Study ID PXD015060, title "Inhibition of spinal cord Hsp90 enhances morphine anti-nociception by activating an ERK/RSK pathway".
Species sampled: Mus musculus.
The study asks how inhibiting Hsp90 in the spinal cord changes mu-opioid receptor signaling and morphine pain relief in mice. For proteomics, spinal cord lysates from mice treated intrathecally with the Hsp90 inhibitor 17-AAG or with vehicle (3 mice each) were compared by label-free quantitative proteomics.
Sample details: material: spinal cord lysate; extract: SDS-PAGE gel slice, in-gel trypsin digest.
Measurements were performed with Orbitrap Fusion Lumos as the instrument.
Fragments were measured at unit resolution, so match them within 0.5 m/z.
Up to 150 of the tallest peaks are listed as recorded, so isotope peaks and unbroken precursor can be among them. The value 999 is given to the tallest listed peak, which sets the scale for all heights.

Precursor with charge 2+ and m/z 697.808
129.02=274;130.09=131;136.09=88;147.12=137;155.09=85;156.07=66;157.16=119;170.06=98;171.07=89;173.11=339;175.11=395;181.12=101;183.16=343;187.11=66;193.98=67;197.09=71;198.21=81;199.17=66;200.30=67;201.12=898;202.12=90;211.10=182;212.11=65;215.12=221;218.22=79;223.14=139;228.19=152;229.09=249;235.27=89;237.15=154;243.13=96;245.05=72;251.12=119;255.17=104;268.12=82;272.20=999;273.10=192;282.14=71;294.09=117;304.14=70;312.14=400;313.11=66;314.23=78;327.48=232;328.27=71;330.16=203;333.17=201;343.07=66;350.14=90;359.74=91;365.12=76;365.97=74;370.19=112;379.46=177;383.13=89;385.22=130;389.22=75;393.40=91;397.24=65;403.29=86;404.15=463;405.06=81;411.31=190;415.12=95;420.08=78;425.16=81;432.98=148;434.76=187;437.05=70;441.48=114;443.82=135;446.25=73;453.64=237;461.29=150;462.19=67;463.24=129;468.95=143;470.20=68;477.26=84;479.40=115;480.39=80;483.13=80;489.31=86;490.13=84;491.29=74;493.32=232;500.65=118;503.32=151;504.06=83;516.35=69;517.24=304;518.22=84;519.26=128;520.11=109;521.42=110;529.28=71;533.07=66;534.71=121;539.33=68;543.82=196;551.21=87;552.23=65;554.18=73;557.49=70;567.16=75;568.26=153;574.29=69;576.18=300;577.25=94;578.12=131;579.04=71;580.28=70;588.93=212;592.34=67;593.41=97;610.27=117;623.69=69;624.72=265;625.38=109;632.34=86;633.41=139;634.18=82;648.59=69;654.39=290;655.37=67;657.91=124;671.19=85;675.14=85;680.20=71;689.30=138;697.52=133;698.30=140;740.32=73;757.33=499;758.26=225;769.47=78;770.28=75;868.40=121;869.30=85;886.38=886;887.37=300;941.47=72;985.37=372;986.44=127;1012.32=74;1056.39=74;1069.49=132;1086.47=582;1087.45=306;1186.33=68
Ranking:
1) EVT(ph)VECHIAGTR [0.99]
Modifications: phosphorylation on T3
Theoretical neutral mass: 1393.6061 Da
Backbone bonds with an ion: 10 of 11
Protein: Sodium/potassium-transporting ATPase subunit beta-3 (Atp1b3, P97370)
Order not shown by the fragments: G10-T11
Peak labels: 175.11 [y1], 333.17 [y3], 404.15 [y4], 517.24 [y5], 654.39 [y6], 757.33 [y7], 886.38 [y8], 443.82 [y8 2+], 985.37 [y9], 493.32 [y9 2+], 633.41 [y11 2+], 229.09 [b2], 740.32 [y7-NH3], 868.40 [y8-H2O], 211.10 [b2-H2O], 312.14 [b3-H3PO4], 201.12 [a2], 405.06 [y4 M+1], 518.22 [y5 M+1], 655.37 [y6 M+1], 758.26 [y7 M+1], 887.37 [y8 M+1], 986.44 [y9 M+1]